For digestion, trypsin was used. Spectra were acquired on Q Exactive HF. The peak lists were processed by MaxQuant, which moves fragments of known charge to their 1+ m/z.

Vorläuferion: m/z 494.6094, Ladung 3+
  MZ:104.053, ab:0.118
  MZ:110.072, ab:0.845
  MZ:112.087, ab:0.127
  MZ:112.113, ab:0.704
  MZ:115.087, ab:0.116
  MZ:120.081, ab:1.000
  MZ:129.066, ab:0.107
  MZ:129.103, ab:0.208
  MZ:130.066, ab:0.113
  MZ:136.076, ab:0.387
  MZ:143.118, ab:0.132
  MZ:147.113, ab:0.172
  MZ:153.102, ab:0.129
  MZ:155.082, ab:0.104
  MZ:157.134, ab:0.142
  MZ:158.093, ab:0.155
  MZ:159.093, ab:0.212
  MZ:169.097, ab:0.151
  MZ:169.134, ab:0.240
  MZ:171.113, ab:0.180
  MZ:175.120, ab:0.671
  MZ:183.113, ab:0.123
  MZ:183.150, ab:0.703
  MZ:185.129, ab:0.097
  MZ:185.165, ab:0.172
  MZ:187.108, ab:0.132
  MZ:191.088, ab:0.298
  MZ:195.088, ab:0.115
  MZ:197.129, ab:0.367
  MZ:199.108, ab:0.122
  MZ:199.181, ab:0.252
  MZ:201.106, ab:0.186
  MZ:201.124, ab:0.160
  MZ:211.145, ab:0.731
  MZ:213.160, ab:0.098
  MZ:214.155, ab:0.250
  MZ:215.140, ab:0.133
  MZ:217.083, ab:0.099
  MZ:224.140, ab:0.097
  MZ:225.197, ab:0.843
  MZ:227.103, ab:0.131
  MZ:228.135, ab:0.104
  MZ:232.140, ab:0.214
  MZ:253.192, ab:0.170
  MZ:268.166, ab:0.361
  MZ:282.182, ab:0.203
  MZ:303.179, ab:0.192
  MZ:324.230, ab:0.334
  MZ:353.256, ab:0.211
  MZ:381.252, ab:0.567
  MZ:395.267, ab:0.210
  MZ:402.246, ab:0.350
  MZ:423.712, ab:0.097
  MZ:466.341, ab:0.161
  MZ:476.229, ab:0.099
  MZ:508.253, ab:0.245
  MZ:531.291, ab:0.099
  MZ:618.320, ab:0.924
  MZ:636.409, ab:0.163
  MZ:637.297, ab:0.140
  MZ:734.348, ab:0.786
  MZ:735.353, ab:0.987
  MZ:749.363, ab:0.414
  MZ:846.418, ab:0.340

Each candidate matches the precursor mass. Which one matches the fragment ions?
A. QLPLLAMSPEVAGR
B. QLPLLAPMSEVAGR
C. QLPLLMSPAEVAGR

(B)
Matching the b and y ions to the spectrum gives 8 for A, 10 for B and 5 for C.

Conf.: near certain
Fragment matches:
618.320,y6
175.120,y1
749.363,y7
402.246,y4
846.418,y8
324.230,LPL internal
214.155,a2
232.140,y2
395.267,PLLA internal
282.182,LAP internal
303.179,y3
636.409,b6
158.093,y1-17
112.087,imm R-17
104.053,imm M
228.135,VAG internal
531.291,y5
423.712,y8^2
224.140,b2-18